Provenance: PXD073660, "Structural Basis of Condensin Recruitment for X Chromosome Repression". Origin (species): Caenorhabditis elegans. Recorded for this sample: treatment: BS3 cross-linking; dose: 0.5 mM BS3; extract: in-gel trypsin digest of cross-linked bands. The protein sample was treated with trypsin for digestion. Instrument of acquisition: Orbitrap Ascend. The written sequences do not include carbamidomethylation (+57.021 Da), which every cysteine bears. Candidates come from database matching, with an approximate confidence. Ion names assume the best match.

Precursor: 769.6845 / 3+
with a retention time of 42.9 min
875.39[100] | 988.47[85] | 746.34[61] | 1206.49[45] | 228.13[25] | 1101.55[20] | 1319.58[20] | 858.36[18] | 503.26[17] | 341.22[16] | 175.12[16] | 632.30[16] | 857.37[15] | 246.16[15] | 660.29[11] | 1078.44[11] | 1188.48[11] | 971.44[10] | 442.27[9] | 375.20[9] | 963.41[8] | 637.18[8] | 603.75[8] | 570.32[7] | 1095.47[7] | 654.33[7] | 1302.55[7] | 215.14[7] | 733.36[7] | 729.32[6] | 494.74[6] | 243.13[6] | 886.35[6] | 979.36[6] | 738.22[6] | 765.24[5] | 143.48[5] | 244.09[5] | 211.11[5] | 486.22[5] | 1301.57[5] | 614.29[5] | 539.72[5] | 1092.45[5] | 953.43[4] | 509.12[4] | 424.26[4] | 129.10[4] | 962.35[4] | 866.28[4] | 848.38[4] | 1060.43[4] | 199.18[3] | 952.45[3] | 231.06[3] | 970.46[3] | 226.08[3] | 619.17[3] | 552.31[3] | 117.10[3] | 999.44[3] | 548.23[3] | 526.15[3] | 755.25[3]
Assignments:
- y1, 175.12
- y2, 246.16
- y3, 375.20
- y4, 503.26
- y5, 632.30
- y6, 746.34
- y7, 875.39
- y8, 988.47
- y8^2+, 494.74
- y9, 1101.55
- b2, 228.13
- b3, 341.22
- b4, 442.27
- b5, 570.32
- b6, 733.36
- b7, 848.38
- b8, 963.41
- b9, 1078.44
- b10, 1206.49
- b11, 1319.58
- y5-H2O, 614.29
- y6-NH3, 729.32
- y7-H2O, 857.37
- y7-NH3, 858.36
- y8-H2O, 970.46
- y8-NH3, 971.44
- b2-NH3, 211.11
- b4-H2O, 424.26
- b5-H2O, 552.31
- b9-H2O, 1060.43
- b10-H2O, 1188.48
- b11-H2O, 1301.57
- b11-NH3, 1302.55
- int LT, 215.14
- int DD, 231.06
- int LE, 243.13
- int DQ, 244.09
- int M(+31.99)DDD, 509.12
First choice: VQLTQM(+31.99)DDDQLLENEQEAR [highly likely]
PTMs: dioxidation on M6; Formula: C92H151N27O40S; Calculated mass: 2306.0332 Da; Intensity explained: 83%; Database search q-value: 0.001; Source protein: Condensin complex subunit 1 (dpy-28, Q9U2M1); Organism: Caenorhabditis elegans; Measured neutral mass: 2306.032 Da